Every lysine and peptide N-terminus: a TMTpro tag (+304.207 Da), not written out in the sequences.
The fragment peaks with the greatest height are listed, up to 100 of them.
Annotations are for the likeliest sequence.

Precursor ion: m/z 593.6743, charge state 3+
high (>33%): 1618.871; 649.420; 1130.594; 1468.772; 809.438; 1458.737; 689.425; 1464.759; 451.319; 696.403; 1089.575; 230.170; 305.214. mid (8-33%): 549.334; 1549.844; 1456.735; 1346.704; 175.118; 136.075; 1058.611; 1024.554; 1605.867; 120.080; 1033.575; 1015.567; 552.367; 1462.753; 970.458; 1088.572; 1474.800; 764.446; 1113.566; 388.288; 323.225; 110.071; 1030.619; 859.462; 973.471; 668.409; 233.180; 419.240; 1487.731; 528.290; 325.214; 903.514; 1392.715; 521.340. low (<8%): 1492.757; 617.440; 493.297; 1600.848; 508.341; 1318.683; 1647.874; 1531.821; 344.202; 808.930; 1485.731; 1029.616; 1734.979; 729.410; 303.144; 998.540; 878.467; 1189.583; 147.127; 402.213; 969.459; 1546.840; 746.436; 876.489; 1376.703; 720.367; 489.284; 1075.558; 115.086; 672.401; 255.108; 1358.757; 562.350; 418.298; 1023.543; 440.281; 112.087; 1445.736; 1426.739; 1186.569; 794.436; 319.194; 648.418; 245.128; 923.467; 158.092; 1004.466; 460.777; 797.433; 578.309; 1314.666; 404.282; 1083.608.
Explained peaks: y3 at 649.420; b6 at 1130.594; y1 at 451.319; b3 at 696.403; cleaved tag at 305.214; b2 at 549.334; Imm-Y at 136.075; Imm-F at 120.080; b5 at 1015.567; y2 at 552.367; y4 at 764.446; b6-NH3 at 1113.566; b4 at 859.462; a3 at 668.409; y3++ at 325.214; y5-NH3 at 903.514; a2 at 521.340; b5-NH3 at 998.540; y4-H2O at 746.436; Imm-R-NH3 at 112.087; y5++ at 460.777; y6 at 1083.608
Best match: PFFYRDPTK, 0.99
Mods: only the fixed ones | Calculated mass: 1778.0012 Da | Share of listed intensity explained: 33% | Bonds covered: 7 of 8 | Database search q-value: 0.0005 | Protein: Laminin subunit beta-2 (Lamb2, Q61292) | Taxon: Mus musculus | Residues the ladder does not order: P1-F2

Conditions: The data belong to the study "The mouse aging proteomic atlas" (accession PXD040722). The sample under study is from Mus musculus. Experimental condition: strain: C57BL/6J; genotype: wild type; mixed in run: ages 6, 15, 24 and 30 months. Proteins were proteolysed with trypsin. Which instrument? Orbitrap Fusion Lumos.